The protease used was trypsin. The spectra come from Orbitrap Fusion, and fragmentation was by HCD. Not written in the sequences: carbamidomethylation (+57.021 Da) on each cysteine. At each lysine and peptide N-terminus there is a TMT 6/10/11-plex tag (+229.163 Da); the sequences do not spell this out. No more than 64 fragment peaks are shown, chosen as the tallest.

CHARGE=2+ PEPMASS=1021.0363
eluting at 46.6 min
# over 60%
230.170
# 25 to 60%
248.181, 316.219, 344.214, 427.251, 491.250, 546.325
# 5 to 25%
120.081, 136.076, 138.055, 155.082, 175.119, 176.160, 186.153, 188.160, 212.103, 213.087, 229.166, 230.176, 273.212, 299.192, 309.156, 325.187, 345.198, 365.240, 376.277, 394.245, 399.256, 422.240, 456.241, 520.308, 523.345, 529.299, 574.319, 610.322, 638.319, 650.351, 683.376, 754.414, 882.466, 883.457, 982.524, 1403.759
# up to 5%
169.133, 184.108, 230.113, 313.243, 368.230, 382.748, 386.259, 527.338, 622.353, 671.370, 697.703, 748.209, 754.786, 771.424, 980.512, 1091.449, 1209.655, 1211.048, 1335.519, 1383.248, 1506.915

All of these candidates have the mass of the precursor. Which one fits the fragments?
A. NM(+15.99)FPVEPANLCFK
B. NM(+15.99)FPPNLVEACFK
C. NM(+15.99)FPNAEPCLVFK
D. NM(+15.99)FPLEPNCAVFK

B
Matched b and y ions: 7 for A, 11 for B, 6 for C and 6 for D.

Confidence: 99%
Fragment assignments: 120.081 (imm F), 230.170 (tag ion), 309.156 (int PPN), 316.219 (a1), 325.187 (int PNL), 344.214 (b1), 376.277 (y1), 422.240 (int PPNL), 427.251 (b2-CH4SO), 491.250 (b2), 523.345 (y2), 574.319 (b3-CH4SO), 610.322 (a3), 638.319 (b3), 650.351 (int PPNLVE), 671.370 (b4-CH4SO), 683.376 (y3), 754.414 (y4), 882.466 (b6-CH4SO), 883.457 (y5), 982.524 (y6), 1209.655 (y8), 1403.759 (y10)